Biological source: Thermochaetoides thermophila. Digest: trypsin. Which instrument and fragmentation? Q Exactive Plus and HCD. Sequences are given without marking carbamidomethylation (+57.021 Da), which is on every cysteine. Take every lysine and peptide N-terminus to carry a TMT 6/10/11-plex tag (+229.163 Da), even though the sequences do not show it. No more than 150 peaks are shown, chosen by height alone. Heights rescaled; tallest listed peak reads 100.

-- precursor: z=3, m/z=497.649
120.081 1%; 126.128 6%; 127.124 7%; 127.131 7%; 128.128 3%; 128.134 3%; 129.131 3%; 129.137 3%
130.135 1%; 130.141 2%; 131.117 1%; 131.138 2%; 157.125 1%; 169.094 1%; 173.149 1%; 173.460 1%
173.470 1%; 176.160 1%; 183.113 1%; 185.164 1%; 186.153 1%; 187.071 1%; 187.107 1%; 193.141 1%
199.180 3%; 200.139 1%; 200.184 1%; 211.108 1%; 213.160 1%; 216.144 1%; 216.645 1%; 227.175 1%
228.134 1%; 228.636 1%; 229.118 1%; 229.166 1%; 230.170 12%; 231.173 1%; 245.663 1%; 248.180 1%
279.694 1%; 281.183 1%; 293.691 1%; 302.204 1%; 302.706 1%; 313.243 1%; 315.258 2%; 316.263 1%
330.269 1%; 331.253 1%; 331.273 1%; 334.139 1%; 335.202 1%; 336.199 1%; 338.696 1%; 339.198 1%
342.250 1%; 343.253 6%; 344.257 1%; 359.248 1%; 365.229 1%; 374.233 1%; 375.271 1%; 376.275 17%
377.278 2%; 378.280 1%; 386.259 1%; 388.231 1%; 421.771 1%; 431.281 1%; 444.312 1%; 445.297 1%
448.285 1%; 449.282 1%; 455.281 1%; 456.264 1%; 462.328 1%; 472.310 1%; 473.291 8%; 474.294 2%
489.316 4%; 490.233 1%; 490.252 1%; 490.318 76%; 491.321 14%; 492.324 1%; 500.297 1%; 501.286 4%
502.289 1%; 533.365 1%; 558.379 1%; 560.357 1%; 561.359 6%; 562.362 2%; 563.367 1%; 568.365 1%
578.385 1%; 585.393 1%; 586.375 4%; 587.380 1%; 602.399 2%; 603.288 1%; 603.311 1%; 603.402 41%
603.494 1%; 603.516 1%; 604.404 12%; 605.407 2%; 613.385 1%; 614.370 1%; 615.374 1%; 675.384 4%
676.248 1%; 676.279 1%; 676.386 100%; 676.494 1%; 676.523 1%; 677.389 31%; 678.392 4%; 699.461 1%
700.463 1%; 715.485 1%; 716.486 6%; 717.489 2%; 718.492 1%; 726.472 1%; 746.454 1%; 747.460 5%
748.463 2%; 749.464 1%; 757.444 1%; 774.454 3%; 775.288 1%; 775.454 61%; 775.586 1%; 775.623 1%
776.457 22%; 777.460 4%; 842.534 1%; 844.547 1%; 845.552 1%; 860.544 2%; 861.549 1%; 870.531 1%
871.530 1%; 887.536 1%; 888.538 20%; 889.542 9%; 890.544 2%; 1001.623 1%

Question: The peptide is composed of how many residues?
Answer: Peptide length = 9 residues.

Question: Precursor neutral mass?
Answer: Using (m/z − 1.00728) × 3, the mass is 1489.925 Da.

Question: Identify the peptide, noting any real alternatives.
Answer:
1. IFADVLLNK: 99%

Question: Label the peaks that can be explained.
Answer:
m/z 376.275: y1 +K
m/z 245.663: y2 2+ +N
m/z 603.402: y3 +L
m/z 302.204: y3 2+
m/z 716.486: y4 +L
m/z 343.253: b1 +I
m/z 490.318: b2 +F
m/z 561.359: b3 +A
m/z 676.386: b4 +D
m/z 775.454: b5 +V
m/z 888.538: b6 +L
m/z 1001.623: b7 +L
m/z 359.248: y1-NH3
m/z 473.291: y2-NH3
m/z 585.393: y3-H2O
m/z 586.375: y3-NH3
m/z 293.691: y3-NH3 2+
m/z 699.461: y4-NH3
m/z 472.310: b2-H2O
m/z 757.444: b5-H2O
m/z 870.531: b6-H2O
m/z 315.258: a1
m/z 462.328: a2
m/z 533.365: a3
m/z 747.460: a5
m/z 860.544: a6
m/z 185.164: int(VL-CO)
m/z 187.071: int(AD)
m/z 199.180: int(LL-CO)
m/z 200.139: int(LN-CO)
m/z 213.160: int(VL)
m/z 227.175: int(LL)
m/z 228.134: int(LN)
m/z 334.139: int(FAD)
m/z 120.081: immonium F
m/z 230.170: cleaved tag
m/z 126.128: reporter ion
m/z 127.124: reporter ion
m/z 127.131: reporter ion
m/z 128.128: reporter ion
m/z 128.134: reporter ion
m/z 129.131: reporter ion
m/z 129.137: reporter ion
m/z 130.135: reporter ion
m/z 130.141: reporter ion
m/z 131.138: reporter ion
m/z 200.184: int(LL-CO) isotope
m/z 231.173: cleaved tag isotope
m/z 302.706: y3 2+ isotope
m/z 316.263: a1 isotope
m/z 344.257: b1 isotope
m/z 377.278: y1 isotope
m/z 378.280: y1 2nd isotope
m/z 474.294: y2-NH3 isotope
m/z 491.321: b2 isotope
m/z 492.324: b2 2nd isotope
m/z 562.362: b3 isotope
m/z 563.367: b3 2nd isotope
m/z 587.380: y3-NH3 isotope
m/z 604.404: y3 isotope
m/z 605.407: y3 2nd isotope
m/z 677.389: b4 isotope
m/z 678.392: b4 2nd isotope
m/z 700.463: y4-NH3 isotope
m/z 717.489: y4 isotope
m/z 718.492: y4 2nd isotope
m/z 748.463: a5 isotope
m/z 749.464: a5 2nd isotope
m/z 776.457: b5 isotope
m/z 777.460: b5 2nd isotope
m/z 861.549: a6 isotope
m/z 871.530: b6-H2O isotope
m/z 889.542: b6 isotope
m/z 890.544: b6 2nd isotope

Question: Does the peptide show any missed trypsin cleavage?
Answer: Missed sites: 0.

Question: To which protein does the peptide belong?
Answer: Inosine/uridine-preferring nucleoside hydrolase domain-containing protein (CTHT_0060110, G0SEY2, Chaetomium thermophilum), residues 423 to 431.

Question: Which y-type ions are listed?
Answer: y1, y2, y3 and y4.

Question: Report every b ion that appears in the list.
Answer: b1, b2, b3, b4, b5, b6 and b7.